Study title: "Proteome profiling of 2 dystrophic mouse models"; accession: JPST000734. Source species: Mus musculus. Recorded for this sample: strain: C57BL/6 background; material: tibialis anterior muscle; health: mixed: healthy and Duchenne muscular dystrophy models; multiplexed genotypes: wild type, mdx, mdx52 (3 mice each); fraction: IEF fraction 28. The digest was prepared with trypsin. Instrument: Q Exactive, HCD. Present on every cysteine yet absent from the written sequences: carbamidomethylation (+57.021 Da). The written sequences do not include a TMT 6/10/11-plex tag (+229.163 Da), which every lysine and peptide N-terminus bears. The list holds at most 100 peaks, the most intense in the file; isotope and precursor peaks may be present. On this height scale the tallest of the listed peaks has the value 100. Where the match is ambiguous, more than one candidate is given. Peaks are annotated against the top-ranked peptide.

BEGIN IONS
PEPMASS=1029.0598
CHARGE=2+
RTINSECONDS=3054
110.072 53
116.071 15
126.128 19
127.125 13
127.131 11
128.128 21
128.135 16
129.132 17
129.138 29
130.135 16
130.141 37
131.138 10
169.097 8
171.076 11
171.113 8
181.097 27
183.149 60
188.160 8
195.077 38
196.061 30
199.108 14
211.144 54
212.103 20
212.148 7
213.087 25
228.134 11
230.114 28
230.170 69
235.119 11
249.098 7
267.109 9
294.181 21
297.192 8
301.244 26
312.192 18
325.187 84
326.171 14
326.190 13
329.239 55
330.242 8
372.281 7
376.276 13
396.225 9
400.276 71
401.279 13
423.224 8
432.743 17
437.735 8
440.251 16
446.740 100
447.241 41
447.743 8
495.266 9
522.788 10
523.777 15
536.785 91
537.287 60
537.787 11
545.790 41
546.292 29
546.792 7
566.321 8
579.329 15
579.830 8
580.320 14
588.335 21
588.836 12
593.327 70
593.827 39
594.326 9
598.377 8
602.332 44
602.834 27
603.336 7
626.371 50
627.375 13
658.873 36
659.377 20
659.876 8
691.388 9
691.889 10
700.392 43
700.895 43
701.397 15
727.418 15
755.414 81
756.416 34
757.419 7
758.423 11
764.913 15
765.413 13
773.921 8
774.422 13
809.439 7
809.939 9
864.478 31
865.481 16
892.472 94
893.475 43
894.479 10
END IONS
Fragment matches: y1 +P = 116.07, y2 +N = 230.11, y4 +PL = 440.25, b1 +V = 329.24, b2 +A = 400.28, b4 +PE = 626.37, b5 +E = 755.41, b6 +H = 892.47, b8^2+ +PT = 545.79, b9^2+ +L = 602.33, b10^2+ +L = 658.87, b12^2+ +TE = 773.92, b13^2+ +A = 809.44, y2-H2O = 212.10, y2-NH3 = 213.09, y3-H2O = 325.19, y3-NH3 = 326.17, y4-NH3 = 423.22, b8-H2O^2+ = 536.79, b9-H2O^2+ = 593.33, b11-H2O^2+ = 700.39, b12-H2O^2+ = 764.91, a1 = 301.24, a2 = 372.28, a4 = 598.38, a5 = 727.42, a6 = 864.48, AP internal = 169.10, PT-CO internal = 171.11, PT-H2O internal = 181.10, PL-CO internal = 183.15, PT internal = 199.11, PL internal = 211.14, LN internal = 228.13, HP internal = 235.12, EH-H2O internal = 249.10, EH internal = 267.11, PTL-H2O internal = 294.18, PTL internal = 312.19, APLN internal = 396.23, immonium H = 110.07, whole tag = 230.17, tag reporter = 126.13, tag reporter = 127.13, tag reporter = 127.13, tag reporter = 128.13, tag reporter = 128.14, tag reporter = 129.13, tag reporter = 129.14, tag reporter = 130.14, tag reporter = 130.14, tag reporter = 131.14, PL internal iso1 = 212.15, y3-H2O iso1 = 326.19, b1 iso1 = 330.24, b2 iso1 = 401.28, b8-H2O^2+ iso1 = 537.29, b8-H2O^2+ iso2 = 537.79, b8^2+ iso1 = 546.29, b8^2+ iso2 = 546.79, b9-H2O^2+ iso1 = 593.83, b9-H2O^2+ iso2 = 594.33, b9^2+ iso1 = 602.83, b9^2+ iso2 = 603.34, b4 iso1 = 627.38, b10^2+ iso1 = 659.38, b10^2+ iso2 = 659.88, b11-H2O^2+ iso1 = 700.90, b11-H2O^2+ iso2 = 701.40, b5 iso1 = 756.42, b5 iso2 = 757.42, b12-H2O^2+ iso1 = 765.41, b12^2+ iso1 = 774.42, b13^2+ iso1 = 809.94, a6 iso1 = 865.48, b6 iso1 = 893.48, b6 iso2 = 894.48
Sequences that fit:
* VAPEEHPTLLTEAPLNP - 0.99
Modifications: only the fixed ones
Precursor error: +0.3 ppm
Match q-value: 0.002
Measured neutral mass: 2056.105 Da
Specificity: one end was not made by the enzyme
Order not fixed by the main ion series: P3-E4, P7-T8, T11-E12, P14-L15